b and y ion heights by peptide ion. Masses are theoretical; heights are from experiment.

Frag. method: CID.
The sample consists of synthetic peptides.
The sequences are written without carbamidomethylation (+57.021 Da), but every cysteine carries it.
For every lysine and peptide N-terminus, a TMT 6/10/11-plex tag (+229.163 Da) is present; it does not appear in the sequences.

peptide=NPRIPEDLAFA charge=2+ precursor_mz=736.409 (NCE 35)
237.123=2% [y2] 344.213=6% [b1] 404.256=2% [b5^2]
441.266=1% [b2] 468.777=9% [b6^2] 526.290=100% [b7^2]
564.806=3% [y10^2] 582.832=13% [b8^2] 597.367=5% [b3]
618.351=55% [b9^2] 665.314=3% [y6] 691.885=61% [b10^2]
710.451=4% [b4] 762.367=2% [y7] 1051.573=3% [b7]
1128.605=10% [y10] 1164.657=3% [b8] 1235.695=11% [b9]

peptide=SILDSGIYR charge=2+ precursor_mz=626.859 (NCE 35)
317.202=6% [b1] 338.182=1% [y2] 412.219=1% [y7^2]
430.286=6% [b2] 508.288=2% [y4] 543.370=7% [b3]
595.320=100% [y5] 658.397=88% [b4] 710.347=5% [y6]
745.429=2% [b5] 802.451=9% [b6] 823.431=7% [y7]
915.535=17% [b7] 936.515=5% [y8] 1078.598=8% [b8]

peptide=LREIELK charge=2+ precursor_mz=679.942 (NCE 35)
376.276=46% [y1] 489.360=54% [y2] 492.308=8% [b6^2]
499.355=8% [b2] 618.402=8% [y3] 628.398=15% [b3]
731.486=15% [y4] 741.482=8% [b4] 860.529=23% [y5]
870.525=54% [b5] 983.609=100% [b6]